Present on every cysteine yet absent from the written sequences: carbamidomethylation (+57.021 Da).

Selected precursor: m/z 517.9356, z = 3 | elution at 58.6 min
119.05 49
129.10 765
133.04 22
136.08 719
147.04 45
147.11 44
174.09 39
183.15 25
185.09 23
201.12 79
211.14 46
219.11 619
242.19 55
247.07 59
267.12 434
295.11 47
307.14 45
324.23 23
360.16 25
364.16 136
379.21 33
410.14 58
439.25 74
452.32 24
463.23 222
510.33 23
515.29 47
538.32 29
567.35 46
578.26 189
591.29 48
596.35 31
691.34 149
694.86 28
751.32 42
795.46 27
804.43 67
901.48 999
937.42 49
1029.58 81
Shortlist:
- YMDIKPLLDVGCK (0.99)
Error: +0.8 ppm; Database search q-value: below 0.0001; Organism: Sordaria macrospora; Neutral mass: 1550.785 Da; Residues the ladder does not order: none
Annotated peaks:
147.11  y1
307.14  y2
364.16  y3
463.23  y4
578.26  y5
691.34  y6
804.43  y7
901.48  y8
1029.58  y9
515.29  y9++
694.86  y12++
295.11  b2
410.14  b3
129.10  y1-H2O
267.12  a2
183.15  internal PL-CO
211.14  internal PL
242.19  internal IK
247.07  internal MD
324.23  internal PLL
360.16  internal MDI
439.25  internal PLLD
452.32  internal IKPL
538.32  internal PLLDV
133.04  immonium C(cam)
136.08  immonium Y

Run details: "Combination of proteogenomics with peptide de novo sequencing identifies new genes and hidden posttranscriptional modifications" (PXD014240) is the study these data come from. Material from Sordaria macrospora was analysed. Conditions of this sample: strain: R19027 (wild type); genotype: wild type; genome: PRJNA391581; material: mycelium; time: 7 days; medium: BMM liquid medium; method: trypsin digestion, pH 8. Enzyme: trypsin.